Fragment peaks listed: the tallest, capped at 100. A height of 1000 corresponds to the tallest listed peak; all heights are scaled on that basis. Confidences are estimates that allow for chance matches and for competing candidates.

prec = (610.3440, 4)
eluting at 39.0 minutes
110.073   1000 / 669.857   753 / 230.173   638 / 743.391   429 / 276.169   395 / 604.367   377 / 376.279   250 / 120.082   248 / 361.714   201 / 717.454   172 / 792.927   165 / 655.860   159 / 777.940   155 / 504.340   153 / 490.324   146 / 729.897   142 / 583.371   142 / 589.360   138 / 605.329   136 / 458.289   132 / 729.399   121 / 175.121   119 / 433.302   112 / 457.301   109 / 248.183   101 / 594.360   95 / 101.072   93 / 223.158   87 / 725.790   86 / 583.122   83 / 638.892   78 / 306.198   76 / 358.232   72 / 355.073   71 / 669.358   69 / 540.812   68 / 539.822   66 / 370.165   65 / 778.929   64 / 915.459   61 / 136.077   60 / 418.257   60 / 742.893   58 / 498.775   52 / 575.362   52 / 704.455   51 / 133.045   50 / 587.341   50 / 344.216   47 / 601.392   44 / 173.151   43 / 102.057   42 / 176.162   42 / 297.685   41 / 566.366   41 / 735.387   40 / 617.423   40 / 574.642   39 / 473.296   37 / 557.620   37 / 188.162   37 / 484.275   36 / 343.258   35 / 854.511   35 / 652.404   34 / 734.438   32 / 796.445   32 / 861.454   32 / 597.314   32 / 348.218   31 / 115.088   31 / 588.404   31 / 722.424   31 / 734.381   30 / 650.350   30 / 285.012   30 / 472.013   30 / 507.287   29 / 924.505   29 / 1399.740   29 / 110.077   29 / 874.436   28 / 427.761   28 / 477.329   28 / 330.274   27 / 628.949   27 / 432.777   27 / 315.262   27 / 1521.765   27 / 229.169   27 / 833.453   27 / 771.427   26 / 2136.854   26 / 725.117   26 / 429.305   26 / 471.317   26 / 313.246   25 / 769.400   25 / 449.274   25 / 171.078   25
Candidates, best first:
* (tmt)-NYK(tmt)SEEEFVHINNK(tmt), very strong
Modifications: a TMT 6/10/11-plex tag on the N-terminus, a TMT 6/10/11-plex tag on K3 and a TMT 6/10/11-plex tag on K14
Formula: C101[13C]12H175N24[15N]3O32
Theoretical neutral mass: 2437.3210 Da
Intensity explained: 51%
Bond coverage: 12 of 13
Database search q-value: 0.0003
Protein match: Lysine--tRNA ligase (Kars1, Q99MN1)
Position in protein: 160-173
Observed mass: 2437.347 Da
Stretches of unproven order: S4-E5
Marked peaks: [(102.057, "immonium E"), (110.073, "immonium H"), (120.082, "immonium F"), (136.077, "immonium Y"), (230.173, "cleaved tag"), (344.216, "b(1)"), (376.279, "y(1)"), (427.761, "y(5)++"), (432.777, "b(3)++"), (473.296, "y(2)-NH3"), (490.324, "y(2)"), (507.287, "b(2)"), (540.812, "b(5)++"), (574.642, "b(10)+++"), (587.341, "y(3)-NH3"), (604.367, "y(3)"), (605.329, "b(6)++"), (650.350, "b(12)+++"), (669.857, "b(7)++"), (717.454, "y(4)"), (734.381, "b(8)-H2O++"), (735.387, "y(10)-H2O++"), (743.391, "b(8)++"), (792.927, "b(9)++"), (854.511, "y(5)"), (861.454, "b(10)++")]

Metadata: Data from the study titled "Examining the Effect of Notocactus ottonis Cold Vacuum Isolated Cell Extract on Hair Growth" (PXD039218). The sample was digested using trypsin. The instrument in this experiment was Q Exactive; ions were fragmented by HCD.